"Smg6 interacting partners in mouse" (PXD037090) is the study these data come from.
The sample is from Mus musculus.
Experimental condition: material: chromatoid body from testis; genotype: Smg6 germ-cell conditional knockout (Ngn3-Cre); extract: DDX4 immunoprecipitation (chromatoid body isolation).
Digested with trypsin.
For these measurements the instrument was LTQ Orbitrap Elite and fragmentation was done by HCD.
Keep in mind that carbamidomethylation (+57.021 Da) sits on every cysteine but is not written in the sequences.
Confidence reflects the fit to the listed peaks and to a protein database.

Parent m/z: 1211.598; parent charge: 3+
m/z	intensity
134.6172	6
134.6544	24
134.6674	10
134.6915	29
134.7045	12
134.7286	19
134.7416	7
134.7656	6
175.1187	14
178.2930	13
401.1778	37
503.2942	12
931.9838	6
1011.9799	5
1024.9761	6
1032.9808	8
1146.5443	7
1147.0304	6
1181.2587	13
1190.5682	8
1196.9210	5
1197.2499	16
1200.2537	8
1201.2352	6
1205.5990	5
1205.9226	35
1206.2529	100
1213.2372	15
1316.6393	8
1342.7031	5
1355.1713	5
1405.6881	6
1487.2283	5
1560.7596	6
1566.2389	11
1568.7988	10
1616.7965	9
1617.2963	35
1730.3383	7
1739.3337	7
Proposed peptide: REDIFYTSKLPCTCHRPELVQPCLEQSLR
Chance of being right: 60%
Other contenders: another sequence or form - 40%
Precursor neutral mass: 3631.772 Da
Identified fragments:
ion	m/z
precursor-NH3 3+ isotope	1206.2529
b3	401.1778
y26 2+ isotope	1617.2963
precursor-NH3 3+	1205.9226
y1	175.1187
y4	503.2942
y13	1568.7988
y26 2+	1616.7965
y19 2+	1190.5682
b16 2+	1032.9808
y28-NH3 2+	1730.3383
precursor-H2O 3+	1205.5990
y11	1342.7031